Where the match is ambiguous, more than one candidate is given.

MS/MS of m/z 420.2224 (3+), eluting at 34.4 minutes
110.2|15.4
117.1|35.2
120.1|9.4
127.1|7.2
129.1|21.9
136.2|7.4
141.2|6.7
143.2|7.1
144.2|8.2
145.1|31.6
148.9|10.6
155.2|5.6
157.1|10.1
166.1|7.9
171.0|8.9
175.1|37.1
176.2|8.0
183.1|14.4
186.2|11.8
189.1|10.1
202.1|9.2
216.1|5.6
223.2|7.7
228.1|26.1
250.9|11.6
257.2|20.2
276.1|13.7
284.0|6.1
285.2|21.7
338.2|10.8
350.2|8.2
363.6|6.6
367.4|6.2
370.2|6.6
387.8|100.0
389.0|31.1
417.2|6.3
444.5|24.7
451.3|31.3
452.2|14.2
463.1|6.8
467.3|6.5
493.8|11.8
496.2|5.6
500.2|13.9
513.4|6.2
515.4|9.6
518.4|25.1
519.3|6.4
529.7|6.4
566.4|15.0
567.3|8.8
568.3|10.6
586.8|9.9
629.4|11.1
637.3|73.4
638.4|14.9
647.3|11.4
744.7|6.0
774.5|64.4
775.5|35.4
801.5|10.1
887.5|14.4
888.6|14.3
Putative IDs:
- SGGAVIHADLYR (99%)
Chemical formula: C55H87N17O17
Precursor error: -1.0 ppm
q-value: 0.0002
Residues whose order the peaks leave open: none
Explained peaks:
110.2|15.4 (Imm-H)
117.1|35.2 (a2)
120.1|9.4 (?)
127.1|7.2 (b2-H2O)
129.1|21.9 (?)
136.2|7.4 (Imm-Y)
141.2|6.7 (?)
143.2|7.1 (?)
144.2|8.2 (?)
145.1|31.6 (b2)
148.9|10.6 (?)
155.2|5.6 (?)
157.1|10.1 (y1-H2O)
166.1|7.9 (?)
171.0|8.9 (?)
175.1|37.1 (y1)
176.2|8.0 (?)
183.1|14.4 (?)
186.2|11.8 (?)
189.1|10.1 (?)
202.1|9.2 (b3)
216.1|5.6 (?)
223.2|7.7 (?)
228.1|26.1 (?)
250.9|11.6 (?)
257.2|20.2 (?)
276.1|13.7 (?)
284.0|6.1 (?)
285.2|21.7 (?)
338.2|10.8 (y2)
350.2|8.2 (?)
363.6|6.6 (?)
367.4|6.2 (?)
370.2|6.6 (?)
387.8|100.0 (y6++)
389.0|31.1 (?)
417.2|6.3 (?)
444.5|24.7 (y7++)
451.3|31.3 (y3)
452.2|14.2 (?)
463.1|6.8 (?)
467.3|6.5 (b6-H2O)
493.8|11.8 (y8++)
496.2|5.6 (?)
500.2|13.9 (?)
513.4|6.2 (?)
515.4|9.6 (?)
518.4|25.1 (?)
519.3|6.4 (?)
529.7|6.4 (?)
566.4|15.0 (y4)
567.3|8.8 (?)
568.3|10.6 (?)
586.8|9.9 (y11++)
629.4|11.1 (?)
637.3|73.4 (y5)
638.4|14.9 (y5 13C)
647.3|11.4 (?)
744.7|6.0 (?)
774.5|64.4 (y6)
775.5|35.4 (y6 13C)
801.5|10.1 (?)
887.5|14.4 (y7)
888.6|14.3 (?)

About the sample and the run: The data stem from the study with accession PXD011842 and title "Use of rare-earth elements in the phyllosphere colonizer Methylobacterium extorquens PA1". The sample originates from Methylorubrum extorquens PA1. Peptides were produced with trypsin as the protease. Peptides were fragmented with HCD and the spectra were recorded on Orbitrap Fusion. Fragment masses are of low resolution, good to about 0.5 m/z.